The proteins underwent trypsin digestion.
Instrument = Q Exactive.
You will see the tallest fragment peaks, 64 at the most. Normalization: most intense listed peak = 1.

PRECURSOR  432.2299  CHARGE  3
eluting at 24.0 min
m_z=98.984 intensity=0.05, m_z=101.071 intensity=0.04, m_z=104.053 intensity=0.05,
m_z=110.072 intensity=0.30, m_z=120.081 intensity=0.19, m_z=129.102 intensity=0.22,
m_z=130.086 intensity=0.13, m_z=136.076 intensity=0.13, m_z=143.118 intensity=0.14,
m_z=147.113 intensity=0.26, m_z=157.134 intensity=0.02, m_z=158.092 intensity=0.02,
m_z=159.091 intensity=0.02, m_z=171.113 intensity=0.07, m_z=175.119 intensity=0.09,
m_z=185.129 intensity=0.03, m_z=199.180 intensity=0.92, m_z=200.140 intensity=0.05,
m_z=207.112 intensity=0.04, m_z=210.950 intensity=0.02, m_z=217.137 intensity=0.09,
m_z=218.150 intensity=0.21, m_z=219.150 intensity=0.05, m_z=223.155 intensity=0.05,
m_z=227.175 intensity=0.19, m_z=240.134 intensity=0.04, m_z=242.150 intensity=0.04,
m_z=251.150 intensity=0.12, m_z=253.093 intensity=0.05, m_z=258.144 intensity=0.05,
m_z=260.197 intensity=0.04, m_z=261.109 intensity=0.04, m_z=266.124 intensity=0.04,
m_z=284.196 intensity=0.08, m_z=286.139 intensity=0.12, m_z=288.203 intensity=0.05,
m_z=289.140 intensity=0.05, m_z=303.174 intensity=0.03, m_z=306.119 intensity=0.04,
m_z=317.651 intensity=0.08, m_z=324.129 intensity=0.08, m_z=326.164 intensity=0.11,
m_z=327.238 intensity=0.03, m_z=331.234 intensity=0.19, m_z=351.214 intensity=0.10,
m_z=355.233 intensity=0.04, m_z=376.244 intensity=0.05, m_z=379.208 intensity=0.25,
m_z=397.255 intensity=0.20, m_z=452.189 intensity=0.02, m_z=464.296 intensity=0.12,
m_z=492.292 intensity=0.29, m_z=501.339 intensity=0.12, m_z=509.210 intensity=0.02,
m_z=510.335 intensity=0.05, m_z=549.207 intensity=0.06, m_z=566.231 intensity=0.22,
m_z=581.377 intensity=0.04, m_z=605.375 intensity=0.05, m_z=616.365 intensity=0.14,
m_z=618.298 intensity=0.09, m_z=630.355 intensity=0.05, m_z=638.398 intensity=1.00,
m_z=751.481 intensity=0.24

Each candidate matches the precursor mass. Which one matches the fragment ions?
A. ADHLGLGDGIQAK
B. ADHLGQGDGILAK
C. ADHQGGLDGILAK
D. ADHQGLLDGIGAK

Which one? C, ADHQGGLDGILAK. In terms of matched b and y ions, the counts are 3 for A, 6 for B, 9 for C and 5 for D.

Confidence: 99%
Ions assigned: 147.113 -> y1, 218.150 -> y2, 331.234 -> y3, 501.339 -> y5, 616.365 -> y6, 324.129 -> b3, 452.189 -> b4, 509.210 -> b5, 566.231 -> b6, 129.102 -> y1-H2O, 130.086 -> y1-NH3, 200.140 -> y2-H2O, 306.119 -> b3-H2O, 549.207 -> b6-NH3, 284.196 -> internal GIL, 286.139 -> internal GLD, 355.233 -> internal GILA, 101.071 -> imm(Q), 110.072 -> imm(H)